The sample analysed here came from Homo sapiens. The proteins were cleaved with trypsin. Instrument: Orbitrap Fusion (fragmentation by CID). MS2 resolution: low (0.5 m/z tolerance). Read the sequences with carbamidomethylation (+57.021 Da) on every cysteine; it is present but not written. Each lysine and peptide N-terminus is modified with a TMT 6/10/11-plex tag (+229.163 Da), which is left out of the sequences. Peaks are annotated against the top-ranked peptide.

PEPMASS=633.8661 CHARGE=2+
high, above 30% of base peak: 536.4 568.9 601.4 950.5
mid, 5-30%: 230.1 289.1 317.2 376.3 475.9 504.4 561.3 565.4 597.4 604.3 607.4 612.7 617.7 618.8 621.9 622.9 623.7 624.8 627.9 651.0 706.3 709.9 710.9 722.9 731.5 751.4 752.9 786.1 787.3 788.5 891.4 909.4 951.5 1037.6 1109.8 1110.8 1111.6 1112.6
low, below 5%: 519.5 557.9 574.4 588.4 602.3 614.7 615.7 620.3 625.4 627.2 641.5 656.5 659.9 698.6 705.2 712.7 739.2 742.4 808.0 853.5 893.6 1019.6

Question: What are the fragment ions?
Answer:
376.3: y1 +K
536.4: y2 +C
706.3: y4 +AV
853.5: y5 +F
950.5: y6 +P
475.9: y6 2+
317.2: b1 +S
561.3: b3 +PF
731.5: b5 +AV
891.4: b6 +C
289.1: a1
604.3: a4
624.8: p-H2O 2+
951.5: y6 13C

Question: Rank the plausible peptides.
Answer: SPFAVCK
Estimated probability: 90%
Could also be: none found

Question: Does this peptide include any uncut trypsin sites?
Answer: No site was missed.

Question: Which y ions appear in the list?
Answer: y1, y2, y4, y5 and y6.

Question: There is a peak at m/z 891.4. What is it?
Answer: The peak at m/z 891.4 comes from b6, that is, the first 6 residues (SPFAVC), charge 1+.

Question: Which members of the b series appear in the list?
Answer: b1, b3, b5 and b6.